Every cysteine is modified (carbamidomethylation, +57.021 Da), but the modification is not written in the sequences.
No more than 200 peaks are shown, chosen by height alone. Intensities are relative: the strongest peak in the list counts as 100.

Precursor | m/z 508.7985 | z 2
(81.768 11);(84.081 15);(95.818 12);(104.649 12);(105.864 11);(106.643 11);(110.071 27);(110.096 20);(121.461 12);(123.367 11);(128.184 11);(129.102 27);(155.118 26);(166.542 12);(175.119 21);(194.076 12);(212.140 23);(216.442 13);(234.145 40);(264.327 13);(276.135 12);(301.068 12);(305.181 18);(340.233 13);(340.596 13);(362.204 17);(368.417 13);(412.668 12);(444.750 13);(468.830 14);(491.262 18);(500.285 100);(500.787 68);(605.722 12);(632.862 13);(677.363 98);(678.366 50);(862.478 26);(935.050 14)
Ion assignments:
y1: 175.12
y5: 677.36
y7: 862.48
b1: 155.12
b2: 212.14
b3: 340.23
prec-NH3^2: 500.29
immonium K-NH3: 84.08
prec-NH3^2 iso1: 500.79
y5 iso1: 678.37
Proposed peptide: [+26.0157]-KGKPIYER
Estimated confidence: 75%
Observed mass: 1015.582 Da

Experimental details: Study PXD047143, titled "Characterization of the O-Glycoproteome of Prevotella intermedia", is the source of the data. Organism(s): Prevotella intermedia ATCC 25611 = DSM 20706. Experimental condition: strain: ATCC 25611. Proteins were proteolysed with trypsin. The instrument was Orbitrap Fusion Lumos.